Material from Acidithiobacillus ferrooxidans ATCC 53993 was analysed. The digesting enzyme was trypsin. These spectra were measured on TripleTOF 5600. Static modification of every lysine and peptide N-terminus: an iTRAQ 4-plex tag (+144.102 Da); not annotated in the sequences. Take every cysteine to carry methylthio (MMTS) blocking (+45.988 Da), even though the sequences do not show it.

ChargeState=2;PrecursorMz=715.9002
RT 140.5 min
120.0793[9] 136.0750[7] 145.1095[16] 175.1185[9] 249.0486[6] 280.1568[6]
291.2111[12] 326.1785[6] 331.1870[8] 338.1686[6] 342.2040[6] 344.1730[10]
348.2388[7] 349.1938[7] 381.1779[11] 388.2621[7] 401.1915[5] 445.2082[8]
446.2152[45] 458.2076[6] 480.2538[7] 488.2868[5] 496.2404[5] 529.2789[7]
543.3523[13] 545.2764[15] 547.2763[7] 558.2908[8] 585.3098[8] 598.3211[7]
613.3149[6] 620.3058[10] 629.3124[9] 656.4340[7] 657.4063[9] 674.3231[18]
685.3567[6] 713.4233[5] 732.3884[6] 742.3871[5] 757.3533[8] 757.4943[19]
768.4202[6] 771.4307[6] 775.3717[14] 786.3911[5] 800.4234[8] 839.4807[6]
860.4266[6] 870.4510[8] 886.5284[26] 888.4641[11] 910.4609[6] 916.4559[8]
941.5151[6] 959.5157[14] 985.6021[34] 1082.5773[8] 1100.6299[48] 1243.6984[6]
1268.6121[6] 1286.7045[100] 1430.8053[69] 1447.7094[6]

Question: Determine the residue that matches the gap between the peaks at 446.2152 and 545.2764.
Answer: The interval measures 99.0612 and matches valine (V), residue mass 99.0684.

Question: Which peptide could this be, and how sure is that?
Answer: WDVETLAIALR (prob. 99%)

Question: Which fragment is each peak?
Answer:
1430.8053 → precursor
1100.6299 → y10
446.2152 → b2
985.6021 → y9
886.5284 → y8
757.4943 → y7
674.3231 → b4
145.1095 → whole tag
545.2764 → b3
775.3717 → b5
543.3523 → y5
888.4641 → b6
175.1185 → y1
331.1870 → b1
757.3533 → b5-H2O
870.4510 → b6-H2O
656.4340 → y6

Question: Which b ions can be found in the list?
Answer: b1, b2, b3, b4, b5 and b6.

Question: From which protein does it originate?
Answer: Four-carbon acid sugar kinase family protein (DN052_07855, A0A2W1K403), residues 30 to 40.